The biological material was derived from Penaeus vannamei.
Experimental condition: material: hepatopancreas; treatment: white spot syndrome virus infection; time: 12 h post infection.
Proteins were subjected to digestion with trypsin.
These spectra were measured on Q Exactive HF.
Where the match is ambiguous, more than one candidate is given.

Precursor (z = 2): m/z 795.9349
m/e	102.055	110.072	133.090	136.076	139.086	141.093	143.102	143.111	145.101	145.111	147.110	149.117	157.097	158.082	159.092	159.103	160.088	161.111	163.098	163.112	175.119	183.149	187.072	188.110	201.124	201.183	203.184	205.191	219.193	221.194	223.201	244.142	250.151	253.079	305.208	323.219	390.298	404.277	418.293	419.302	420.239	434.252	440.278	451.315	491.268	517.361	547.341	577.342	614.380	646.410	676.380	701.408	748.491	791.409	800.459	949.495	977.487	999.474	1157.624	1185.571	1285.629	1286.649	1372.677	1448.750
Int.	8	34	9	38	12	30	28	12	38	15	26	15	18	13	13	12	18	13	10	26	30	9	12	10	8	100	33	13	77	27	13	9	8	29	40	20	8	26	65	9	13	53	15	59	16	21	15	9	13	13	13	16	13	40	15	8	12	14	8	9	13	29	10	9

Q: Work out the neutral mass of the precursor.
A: The expression (m/z − 1.00728) × 2 evaluates to 1589.855 Da.

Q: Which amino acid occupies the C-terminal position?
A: Lysine, K.

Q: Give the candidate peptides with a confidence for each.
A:
- (itraq8)-ELEDWYK(itraq8) - secure

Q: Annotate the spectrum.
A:
imm E 102.055
imm Y 136.076
imm W 159.092
b1 434.252
y1 451.315
b2 547.341
y2 614.380
b3 676.380
b4 791.409
y3 800.459
a5 949.495
b5 977.487
y6 1157.624

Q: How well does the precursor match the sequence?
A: The error is +0.1 ppm relative to the theoretical m/z of 795.9348.

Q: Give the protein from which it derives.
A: Clathrin light chain (C7M84_002684, A0A3R7SWG8), residues 308 to 314.